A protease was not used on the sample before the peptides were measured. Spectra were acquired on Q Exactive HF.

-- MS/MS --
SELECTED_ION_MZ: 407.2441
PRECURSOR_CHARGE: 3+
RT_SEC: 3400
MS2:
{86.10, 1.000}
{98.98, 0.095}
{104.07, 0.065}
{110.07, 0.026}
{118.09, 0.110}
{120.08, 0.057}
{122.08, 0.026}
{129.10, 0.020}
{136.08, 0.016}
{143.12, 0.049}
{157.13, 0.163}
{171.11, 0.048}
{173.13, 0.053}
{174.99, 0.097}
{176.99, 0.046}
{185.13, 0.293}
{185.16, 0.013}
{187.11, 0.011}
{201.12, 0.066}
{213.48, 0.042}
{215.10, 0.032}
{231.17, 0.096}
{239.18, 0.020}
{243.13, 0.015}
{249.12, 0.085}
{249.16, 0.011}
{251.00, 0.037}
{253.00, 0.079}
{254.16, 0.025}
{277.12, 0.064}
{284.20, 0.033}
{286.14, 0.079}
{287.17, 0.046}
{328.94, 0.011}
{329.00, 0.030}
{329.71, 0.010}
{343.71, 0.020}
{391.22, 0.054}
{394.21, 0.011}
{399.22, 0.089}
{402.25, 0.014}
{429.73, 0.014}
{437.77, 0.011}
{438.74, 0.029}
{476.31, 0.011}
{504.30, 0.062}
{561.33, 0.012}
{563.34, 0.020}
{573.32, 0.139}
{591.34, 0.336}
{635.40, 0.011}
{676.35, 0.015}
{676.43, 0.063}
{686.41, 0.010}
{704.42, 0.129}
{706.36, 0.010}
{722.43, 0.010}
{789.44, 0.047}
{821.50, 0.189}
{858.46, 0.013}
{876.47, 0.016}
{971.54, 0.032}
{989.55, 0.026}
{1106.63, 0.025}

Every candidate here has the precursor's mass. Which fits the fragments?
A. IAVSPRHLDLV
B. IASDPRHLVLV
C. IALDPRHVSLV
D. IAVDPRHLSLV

Answer D: IAVDPRHLSLV. Matched b and y fragment ions: 7 for A, 5 for B, 5 for C and 9 for D.

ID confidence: strong
Peak assignments:
L/I immonium 86.10
int. PRHLS 591.34
b2 185.13
y7 821.50
a2 157.13
int. PRHLSL 704.42
y1 118.09
y2 231.17
b4 399.22
int. AVD 286.14
int. LS 201.12
int. PRHL 504.30
int. PRH 391.22
int. LS-28 173.13
int. AV-28 143.12
int. AV 171.11
b7 789.44
b3 284.20
int. VD 215.10
b9-18 971.54
H immonium 110.07
b9 989.55
y10 1106.63
int. PR 254.16
y7-18^2 402.25
int. VD-28 187.11